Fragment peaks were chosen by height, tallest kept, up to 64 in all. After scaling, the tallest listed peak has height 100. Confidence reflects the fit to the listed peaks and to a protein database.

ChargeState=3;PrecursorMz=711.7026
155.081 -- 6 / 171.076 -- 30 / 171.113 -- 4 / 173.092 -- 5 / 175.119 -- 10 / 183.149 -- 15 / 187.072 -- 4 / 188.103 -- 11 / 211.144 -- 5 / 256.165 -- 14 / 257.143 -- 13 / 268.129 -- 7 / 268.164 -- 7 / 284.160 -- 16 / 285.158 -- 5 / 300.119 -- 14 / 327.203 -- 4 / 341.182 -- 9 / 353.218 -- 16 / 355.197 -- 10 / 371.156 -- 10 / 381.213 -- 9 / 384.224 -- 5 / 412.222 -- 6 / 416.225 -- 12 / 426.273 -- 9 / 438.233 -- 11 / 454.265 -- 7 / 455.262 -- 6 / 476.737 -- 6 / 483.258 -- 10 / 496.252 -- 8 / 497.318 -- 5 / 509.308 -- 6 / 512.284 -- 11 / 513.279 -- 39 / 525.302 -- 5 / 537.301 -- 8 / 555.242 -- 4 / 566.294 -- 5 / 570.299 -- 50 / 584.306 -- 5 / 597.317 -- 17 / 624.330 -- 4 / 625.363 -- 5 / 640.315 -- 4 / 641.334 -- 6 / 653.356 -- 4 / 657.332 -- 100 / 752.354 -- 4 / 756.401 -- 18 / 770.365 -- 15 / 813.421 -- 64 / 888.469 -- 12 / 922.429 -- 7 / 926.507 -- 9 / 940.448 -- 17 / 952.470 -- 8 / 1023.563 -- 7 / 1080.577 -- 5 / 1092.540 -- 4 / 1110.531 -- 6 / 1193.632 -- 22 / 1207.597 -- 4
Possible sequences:
  GLP(ox)GIAGATGEP(ox)GPLGVSGPP(ox)GAR	70%
Observed mass: 2132.086 Da
Ions assigned:
internal GP	155.081
internal P(ox)G	171.076
b2	171.113
internal AT	173.092
y1	175.119
internal PL-28	183.149
internal GE	187.072
internal PL	211.144
a3	256.165
y5^2+	257.143
internal P(ox)GP	268.129
internal GPL	268.164
b3	284.160
internal GEP(ox)	300.119
b4	341.182
internal P(ox)GIA	355.197
internal P(ox)GPL	381.213
internal P(ox)GIAG	412.222
y4	416.225
a5	426.273
internal P(ox)GPLG	438.233
b5	454.265
internal P(ox)GIAGA	483.258
y5-17	496.252
y11^2+	512.284
y5	513.279
b6	525.302
internal P(ox)GPLGV	537.301
y6	570.299
y13^2+	597.317
a8	625.363
b8	653.356
y7	657.332
y8	756.401
y9	813.421
y10	926.507
y11	1023.563
y12	1080.577
b13-18	1092.540
y13	1193.632
b14	1207.597

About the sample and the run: Proteolytic enzyme: trypsin. Peptide fragmentation: HCD.